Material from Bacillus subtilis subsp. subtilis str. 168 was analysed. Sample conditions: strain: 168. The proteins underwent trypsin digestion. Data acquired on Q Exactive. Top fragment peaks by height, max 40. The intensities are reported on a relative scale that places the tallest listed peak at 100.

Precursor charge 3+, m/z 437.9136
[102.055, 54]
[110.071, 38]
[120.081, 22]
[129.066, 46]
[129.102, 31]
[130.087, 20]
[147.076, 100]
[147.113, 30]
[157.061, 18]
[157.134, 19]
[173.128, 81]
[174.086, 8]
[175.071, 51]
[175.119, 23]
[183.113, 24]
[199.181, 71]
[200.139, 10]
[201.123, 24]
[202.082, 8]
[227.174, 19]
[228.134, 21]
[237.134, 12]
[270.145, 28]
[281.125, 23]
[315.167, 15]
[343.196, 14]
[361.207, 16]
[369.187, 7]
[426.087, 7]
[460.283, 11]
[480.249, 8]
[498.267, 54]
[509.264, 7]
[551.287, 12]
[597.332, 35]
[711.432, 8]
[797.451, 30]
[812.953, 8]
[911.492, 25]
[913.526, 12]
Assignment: SSLLNSLVHE(+14.02)AK
Reliability: probable
PTMs: methylation on E10; Formula: C57H98N16O19; Calculated monoisotopic mass: 1310.7194 Da; Mass error: -0.3 ppm; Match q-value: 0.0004; From protein: tRNA modification GTPase MnmE (mnmE, P25811); Precursor neutral mass: 1310.719 Da
Fragment assignments: immonium H (110.071) | y1-18 (129.102) | y1-17 (130.087) | a2 (147.076) | y1 (147.113) | b2-18 (157.061) | internal NS-28 (174.086) | b2 (175.071) | internal LL-28 (199.181) | y2-18 (200.139) | y2-17 (201.123) | internal NS (202.082) | internal LL (227.174) | internal LN (228.134) | internal VH (237.134) | b3-18 (270.145) | internal HE(+14.02) (281.125) | internal LNS (315.167) | y3-18 (343.196) | y3 (361.207) | y4 (498.267) | y5 (597.332) | y7 (797.451) | y8 (911.492)